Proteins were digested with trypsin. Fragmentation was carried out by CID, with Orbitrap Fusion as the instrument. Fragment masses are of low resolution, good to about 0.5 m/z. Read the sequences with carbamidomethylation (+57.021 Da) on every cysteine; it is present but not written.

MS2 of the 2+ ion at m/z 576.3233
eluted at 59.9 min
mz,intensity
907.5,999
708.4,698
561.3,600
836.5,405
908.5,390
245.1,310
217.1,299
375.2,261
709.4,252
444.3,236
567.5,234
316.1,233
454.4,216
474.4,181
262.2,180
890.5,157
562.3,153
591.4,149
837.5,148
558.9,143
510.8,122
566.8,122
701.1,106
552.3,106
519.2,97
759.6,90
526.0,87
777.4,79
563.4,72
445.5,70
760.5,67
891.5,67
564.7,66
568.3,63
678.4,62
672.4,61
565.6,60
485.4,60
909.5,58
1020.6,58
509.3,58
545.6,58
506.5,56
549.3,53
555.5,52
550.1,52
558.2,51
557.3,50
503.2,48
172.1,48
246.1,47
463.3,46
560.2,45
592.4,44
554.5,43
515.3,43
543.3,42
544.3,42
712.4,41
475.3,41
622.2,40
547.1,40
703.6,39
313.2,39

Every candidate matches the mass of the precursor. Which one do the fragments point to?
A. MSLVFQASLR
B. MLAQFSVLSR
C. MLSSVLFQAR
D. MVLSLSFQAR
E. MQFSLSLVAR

Option B: MLAQFSVLSR.

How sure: high
Assigned peaks: 217.1 [a2] | 245.1 [b2] | 262.2 [y2] | 316.1 [b3] | 375.2 [y3] | 444.3 [b4] | 454.4 [y8²⁺] | 474.4 [y4] | 475.3 [y4 13C] | 510.8 [y9²⁺] | 543.3 [y5-H2O] | 561.3 [y5] | 562.3 [y5 13C] | 567.5 [precursor-H2O²⁺] | 591.4 [b5] | 592.4 [b5 13C] | 678.4 [b6] | 708.4 [y6] | 709.4 [y6 13C] | 777.4 [b7] | 836.5 [y7] | 837.5 [y7 13C] | 890.5 [b8] | 891.5 [b8 13C] | 907.5 [y8] | 908.5 [y8 13C] | 1020.6 [y9]